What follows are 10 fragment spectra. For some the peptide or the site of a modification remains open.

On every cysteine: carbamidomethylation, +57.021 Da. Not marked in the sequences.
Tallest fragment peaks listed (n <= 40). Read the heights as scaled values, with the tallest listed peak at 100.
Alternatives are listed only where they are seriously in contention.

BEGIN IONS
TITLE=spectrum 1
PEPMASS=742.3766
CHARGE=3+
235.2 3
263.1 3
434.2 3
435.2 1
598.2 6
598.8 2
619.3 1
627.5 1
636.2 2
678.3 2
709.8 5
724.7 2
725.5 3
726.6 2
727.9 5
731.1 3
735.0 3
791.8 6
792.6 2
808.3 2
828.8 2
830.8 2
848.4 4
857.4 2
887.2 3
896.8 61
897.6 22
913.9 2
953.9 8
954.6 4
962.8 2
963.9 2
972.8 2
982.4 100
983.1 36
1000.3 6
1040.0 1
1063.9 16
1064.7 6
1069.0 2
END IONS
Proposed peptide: VYGNPILTMVEGEVKFEGDK, 90%
PTMs: none | Monoisotopic mass: 2224.1086 Da | Intensity explained: 62% | Observed mass: 2224.108 Da | Order not shown by the fragments: G3-N4, P5-I6, T8-K20
Assigned peaks: 735.0 -> y13²⁺; 791.8 -> y14²⁺; 896.8 -> y16²⁺; 598.2 -> y16³⁺; 1063.9 -> y19²⁺; 263.1 -> b2; 434.2 -> b4; 235.2 -> a2; 953.9 -> y17²⁺ or b17²⁺; 982.4 -> y18²⁺ or b18²⁺; 435.2 -> b4 M+1

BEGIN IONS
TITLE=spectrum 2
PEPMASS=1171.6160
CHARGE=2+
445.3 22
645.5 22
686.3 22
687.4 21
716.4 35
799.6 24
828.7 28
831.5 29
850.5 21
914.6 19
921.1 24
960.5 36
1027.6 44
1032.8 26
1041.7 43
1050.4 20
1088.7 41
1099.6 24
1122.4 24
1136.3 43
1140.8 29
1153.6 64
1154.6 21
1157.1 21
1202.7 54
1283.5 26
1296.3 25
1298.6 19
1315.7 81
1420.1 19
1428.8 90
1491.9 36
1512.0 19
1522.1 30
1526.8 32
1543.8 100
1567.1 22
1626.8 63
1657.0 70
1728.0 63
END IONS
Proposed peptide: MELQLAIDLLNKEDAAELANK, 99%
PTMs: none | Monoisotopic mass: 2341.2199 Da | Intensity explained: 66% | Observed mass: 2341.217 Da | Order not shown by the fragments: M1-Q4, A16-E17, L18-K21
Assigned peaks: 445.3 -> y4; 645.5 -> y6; 716.4 -> y7; 831.5 -> y8; 960.5 -> y9; 1088.7 -> y10; 1202.7 -> y11; 1315.7 -> y12; 1428.8 -> y13; 1543.8 -> y14; 1657.0 -> y15; 1728.0 -> y16; 921.1 -> y17²⁺; 686.3 -> b6; 799.6 -> b7; 914.6 -> b8; 1027.6 -> b9; 1140.8 -> b10; 1512.0 -> b13; 1626.8 -> b14; 1032.8 -> y19-H2O²⁺ or b19-H2O²⁺; 1041.7 -> y19²⁺ or b19²⁺

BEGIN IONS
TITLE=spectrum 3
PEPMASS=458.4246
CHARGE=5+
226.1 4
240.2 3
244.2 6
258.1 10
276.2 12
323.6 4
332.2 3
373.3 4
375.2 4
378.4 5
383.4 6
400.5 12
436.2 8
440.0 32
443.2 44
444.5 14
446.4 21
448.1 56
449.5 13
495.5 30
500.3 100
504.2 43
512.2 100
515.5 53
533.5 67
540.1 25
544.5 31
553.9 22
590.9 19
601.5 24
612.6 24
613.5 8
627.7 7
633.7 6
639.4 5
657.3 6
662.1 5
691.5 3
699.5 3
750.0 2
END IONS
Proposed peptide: NEDKGFVTGLHTSHLNFDEK, 99%
PTMs: none | Monoisotopic mass: 2287.0869 Da | Intensity explained: 37% | Observed mass: 2287.087 Da | Order not shown by the fragments: N1-K4, G5-F6, G9-H11, S13-H14, L15-D18, E19-K20
Assigned peaks: 276.2 -> y2; 383.4 -> y6²⁺; 495.5 -> y8²⁺; 699.5 -> y12²⁺; 750.0 -> y13²⁺; 500.3 -> y13³⁺; 533.5 -> y14³⁺; 601.5 -> y16³⁺; 446.4 -> b8²⁺; 400.5 -> b11³⁺; 258.1 -> y2-H2O; 373.3 -> y3-H2O; 226.1 -> b2-H2O; 590.9 -> b11-H2O²⁺

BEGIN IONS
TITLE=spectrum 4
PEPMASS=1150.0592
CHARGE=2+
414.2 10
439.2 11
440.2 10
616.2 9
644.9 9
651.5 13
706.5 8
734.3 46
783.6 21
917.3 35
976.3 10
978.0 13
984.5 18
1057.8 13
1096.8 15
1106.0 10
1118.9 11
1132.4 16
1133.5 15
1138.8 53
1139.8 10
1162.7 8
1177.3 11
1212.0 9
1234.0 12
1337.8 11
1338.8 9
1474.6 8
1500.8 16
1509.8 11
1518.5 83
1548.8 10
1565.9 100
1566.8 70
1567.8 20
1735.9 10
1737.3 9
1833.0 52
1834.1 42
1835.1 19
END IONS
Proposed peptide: ANSGHPGLPMGAAPMAYTLWTR, 90%
PTMs: none | Monoisotopic mass: 2298.1038 Da | Intensity explained: 58% | Observed mass: 2298.104 Da | Order not shown by the fragments: A1-N2, S3-H5, G7-L8, P9-M10, G11-A13, P14-R22
Assigned peaks: 1138.8 -> y9; 1337.8 -> y12; 1565.9 -> y14; 783.6 -> y14²⁺; 1735.9 -> y16; 1833.0 -> y17; 917.3 -> y17²⁺; 1057.8 -> y20²⁺; 734.3 -> b8; 1548.8 -> y14-NH3; 439.2 -> a5; 706.5 -> a8; 1139.8 -> y9 M+1; 1338.8 -> y12 M+1; 1566.8 -> y14 M+1; 1834.1 -> y17 M+1

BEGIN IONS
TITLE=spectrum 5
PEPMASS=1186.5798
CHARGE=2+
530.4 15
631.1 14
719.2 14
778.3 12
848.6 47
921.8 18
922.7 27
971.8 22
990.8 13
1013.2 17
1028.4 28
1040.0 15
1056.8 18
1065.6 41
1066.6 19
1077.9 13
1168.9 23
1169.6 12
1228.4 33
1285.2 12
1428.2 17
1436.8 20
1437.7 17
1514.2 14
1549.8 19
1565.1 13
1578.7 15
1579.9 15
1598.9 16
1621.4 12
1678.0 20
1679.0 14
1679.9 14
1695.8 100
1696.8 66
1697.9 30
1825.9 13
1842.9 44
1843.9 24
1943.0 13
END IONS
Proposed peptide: FAVLVFPGSNCDRDMFNAAIK, 90%
PTMs: only the fixed ones | Monoisotopic mass: 2371.1453 Da | Intensity explained: 50% | Observed mass: 2371.145 Da | Order not shown by the fragments: F1-A2, V3-V5, G8-D12, R13-D14, M15-K21
Assigned peaks: 1065.6 -> y9; 1598.9 -> y14; 1695.8 -> y15; 848.6 -> y15²⁺; 1842.9 -> y16; 921.8 -> y16²⁺; 1077.9 -> y19²⁺; 530.4 -> b5; 1578.7 -> b14; 1436.8 -> y12-H2O; 1066.6 -> y9 M+1; 1579.9 -> b14 M+1; 1696.8 -> y15 M+1; 1843.9 -> y16 M+1

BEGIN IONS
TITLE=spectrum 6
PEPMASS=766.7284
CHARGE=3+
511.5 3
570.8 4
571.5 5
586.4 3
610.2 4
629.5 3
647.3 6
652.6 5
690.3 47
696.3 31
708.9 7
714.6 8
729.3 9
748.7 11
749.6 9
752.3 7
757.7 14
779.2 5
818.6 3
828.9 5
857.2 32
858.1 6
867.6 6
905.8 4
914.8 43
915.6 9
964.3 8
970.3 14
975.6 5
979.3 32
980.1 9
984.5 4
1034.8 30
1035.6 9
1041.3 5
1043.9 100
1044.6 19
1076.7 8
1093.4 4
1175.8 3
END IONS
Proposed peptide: NPTQNISGTQVYQDPAIVQPK, 60%
Observed mass: 2297.163 Da
Assigned peaks: 867.6 -> y8; 629.5 -> y11²⁺; 1043.9 -> y19²⁺; 1041.3 -> b10; 652.6 -> b12²⁺; 914.8 -> b17²⁺; 1076.7 -> b20²⁺

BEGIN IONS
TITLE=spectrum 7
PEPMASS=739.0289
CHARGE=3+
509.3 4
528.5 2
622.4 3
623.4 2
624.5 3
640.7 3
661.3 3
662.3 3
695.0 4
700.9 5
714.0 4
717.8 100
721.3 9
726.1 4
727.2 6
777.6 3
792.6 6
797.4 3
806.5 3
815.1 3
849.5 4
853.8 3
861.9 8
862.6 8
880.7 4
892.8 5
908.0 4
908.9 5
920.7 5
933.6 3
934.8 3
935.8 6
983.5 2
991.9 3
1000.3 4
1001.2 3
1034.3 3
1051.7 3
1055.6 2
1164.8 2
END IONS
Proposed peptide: VTFENASDTQAMNALINFTK, 90%
PTMs: none | Monoisotopic mass: 2214.0627 Da | Intensity explained: 16% | Observed mass: 2214.065 Da | Order not shown by the fragments: V1-A6, S7-A11, A14-L15, N17-K20
Assigned peaks: 509.3 -> y4; 622.4 -> y5; 806.5 -> y7; 920.7 -> y8; 1051.7 -> y9; 777.6 -> y14²⁺; 861.9 -> y16-NH3²⁺; 721.3 -> a7

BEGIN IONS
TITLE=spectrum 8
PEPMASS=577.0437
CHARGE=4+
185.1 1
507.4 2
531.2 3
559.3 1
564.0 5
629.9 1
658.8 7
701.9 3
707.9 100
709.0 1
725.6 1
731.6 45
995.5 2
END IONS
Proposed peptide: IAFSCVEKEDIPHVFDSIAK, 90%
PTMs: only the fixed ones | Monoisotopic mass: 2304.1460 Da | Intensity explained: 95% | Observed mass: 2304.146 Da | Order not shown by the fragments: S4-D10, P12-K20
Assigned peaks: 507.4 -> y9²⁺; 564.0 -> y10²⁺; 658.8 -> y17³⁺; 707.9 -> y18³⁺; 731.6 -> y19³⁺; 185.1 -> b2; 701.9 -> y18-H2O³⁺

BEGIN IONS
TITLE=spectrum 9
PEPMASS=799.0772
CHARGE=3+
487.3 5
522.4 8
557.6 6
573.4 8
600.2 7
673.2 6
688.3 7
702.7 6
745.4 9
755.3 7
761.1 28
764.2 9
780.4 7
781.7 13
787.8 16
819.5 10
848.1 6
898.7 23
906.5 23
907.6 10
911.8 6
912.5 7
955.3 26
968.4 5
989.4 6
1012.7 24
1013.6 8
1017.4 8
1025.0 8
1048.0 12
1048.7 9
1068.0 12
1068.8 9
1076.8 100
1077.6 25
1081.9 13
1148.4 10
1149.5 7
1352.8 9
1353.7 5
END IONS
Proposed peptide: DKGADITKVDGFNQSMDLLLSK, 99%
PTMs: none | Monoisotopic mass: 2394.2101 Da | Intensity explained: 67% | Observed mass: 2394.210 Da | Order not shown by the fragments: K8-D10, G11-Q14, S21-K22
Assigned peaks: 573.4 -> y5; 688.3 -> y6; 819.5 -> y7; 906.5 -> y8; 1352.8 -> y12; 848.1 -> y15²⁺; 898.7 -> y16²⁺; 955.3 -> y17²⁺; 1012.7 -> y18²⁺; 1048.0 -> y19²⁺; 1076.8 -> y20²⁺; 761.1 -> y21³⁺; 487.3 -> b5; 600.2 -> b6; 522.4 -> b10²⁺; 745.4 -> b14²⁺; 911.8 -> b17²⁺; 968.4 -> b18²⁺; 1025.0 -> b19²⁺; 1081.9 -> b20²⁺; 907.6 -> y8 M+1; 1353.7 -> y12 M+1

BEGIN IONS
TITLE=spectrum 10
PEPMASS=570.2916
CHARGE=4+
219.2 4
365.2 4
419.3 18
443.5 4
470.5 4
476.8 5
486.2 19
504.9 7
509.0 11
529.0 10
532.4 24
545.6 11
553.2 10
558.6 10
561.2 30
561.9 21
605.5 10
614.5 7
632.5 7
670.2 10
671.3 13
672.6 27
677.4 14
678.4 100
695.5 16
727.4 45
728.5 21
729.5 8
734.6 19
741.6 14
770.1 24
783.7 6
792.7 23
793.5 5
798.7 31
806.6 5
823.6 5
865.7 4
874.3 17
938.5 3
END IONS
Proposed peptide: VFHRDDDTKLIDQYLTNGK, 99%
PTMs: none | Monoisotopic mass: 2277.1390 Da | Intensity explained: 54% | Observed mass: 2277.137 Da | Order not shown by the fragments: F2-H3, R4-D7, T8-L10, T16-K19
Assigned peaks: 419.3 -> y4; 532.4 -> y5; 695.5 -> y6; 823.6 -> y7; 938.5 -> y8; 632.5 -> y16³⁺; 727.4 -> y18³⁺; 443.5 -> b7²⁺; 614.5 -> b10²⁺; 671.3 -> b11²⁺; 486.2 -> b12³⁺; 792.7 -> b13²⁺; 529.0 -> b13³⁺; 874.3 -> b14²⁺; 677.4 -> y6-H2O; 605.5 -> b10-H2O²⁺; 219.2 -> a2; 678.4 -> y17³⁺ or y6-NH3

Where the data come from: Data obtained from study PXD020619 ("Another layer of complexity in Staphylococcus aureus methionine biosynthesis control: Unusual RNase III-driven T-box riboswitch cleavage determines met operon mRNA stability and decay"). organism=Staphylococcus aureus subsp. aureus str. Newman. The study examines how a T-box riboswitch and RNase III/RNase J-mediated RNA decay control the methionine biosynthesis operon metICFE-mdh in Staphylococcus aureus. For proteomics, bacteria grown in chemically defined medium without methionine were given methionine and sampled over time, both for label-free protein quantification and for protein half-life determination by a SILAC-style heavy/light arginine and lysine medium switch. The protease used was trypsin. Fragment masses are of low resolution, good to about 0.5 m/z.